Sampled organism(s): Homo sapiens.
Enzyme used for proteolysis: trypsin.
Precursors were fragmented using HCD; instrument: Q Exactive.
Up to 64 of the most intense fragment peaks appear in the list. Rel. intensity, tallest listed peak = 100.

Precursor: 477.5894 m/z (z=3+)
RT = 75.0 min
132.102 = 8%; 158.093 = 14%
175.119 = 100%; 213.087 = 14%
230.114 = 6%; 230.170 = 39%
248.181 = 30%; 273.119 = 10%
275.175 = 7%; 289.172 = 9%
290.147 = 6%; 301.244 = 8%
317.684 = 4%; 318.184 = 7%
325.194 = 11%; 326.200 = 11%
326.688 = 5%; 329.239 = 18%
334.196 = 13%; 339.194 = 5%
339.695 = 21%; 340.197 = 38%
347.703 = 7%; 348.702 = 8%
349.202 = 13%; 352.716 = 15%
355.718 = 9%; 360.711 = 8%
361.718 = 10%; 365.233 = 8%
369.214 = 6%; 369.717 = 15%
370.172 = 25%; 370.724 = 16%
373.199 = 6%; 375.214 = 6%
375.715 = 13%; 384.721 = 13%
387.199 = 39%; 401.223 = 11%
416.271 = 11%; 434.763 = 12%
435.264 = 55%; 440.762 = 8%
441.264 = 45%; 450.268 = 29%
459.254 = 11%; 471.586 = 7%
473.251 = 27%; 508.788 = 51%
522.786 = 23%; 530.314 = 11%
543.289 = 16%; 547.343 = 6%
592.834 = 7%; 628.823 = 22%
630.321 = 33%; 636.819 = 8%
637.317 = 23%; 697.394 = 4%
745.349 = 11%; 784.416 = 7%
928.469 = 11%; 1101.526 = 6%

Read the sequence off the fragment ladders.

The 3+ precursor ion, m/z 477.5894, has neutral mass 1429.746 Da.

y ladder (C-terminus first), start = water + proton (19.018):
y1 175.119: +156.101 = R
y2 290.147: +115.028 = D
y3 387.199: +97.052 = P
y 543.289: +156.090 = a gap that may be R, or G + V (this step gives no order)
y 630.321: +87.032 = S
y 745.349: +115.028 = D
Going from the last y ion to the whole peptide (MH+): 685.40 = residues not identified by this step

The b series is read from the N-terminus and starts from a proton (1.007):
b1 329.239: +328.232 = V with the terminal +229.16
b2 416.271: +87.032 = S
b3 530.314: +114.043 = N

The complement of y 745.349 lies 156.10 from b 530.314: R

The steps fix [TMT6plex]-VSNRDS<156.090>PDR, where a mass stands for residues that they leave open.

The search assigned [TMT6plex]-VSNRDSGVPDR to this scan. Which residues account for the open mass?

156.090 = GV (calculated 156.090)
The whole peptide comes to 1429.748 Da, against 1429.746 measured.

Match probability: 0.99
Peak annotations: y1 = 175.119, y2 = 290.147, y3 = 387.199, y5 = 543.289, y6 = 630.321, y7 = 745.349, b1 = 329.239, b2 = 416.271, b3 = 530.314, b5(2+) = 401.223, b7(2+) = 473.251, b8(2+) = 522.786, b10(2+) = 628.823, y1-NH3 = 158.093, y2-NH3 = 273.119, y3-NH3 = 370.172, b5-NH3 = 784.416, b7-NH3 = 928.469, a1 = 301.244, parent-H2O(3+) = 471.586, whole tag = 230.170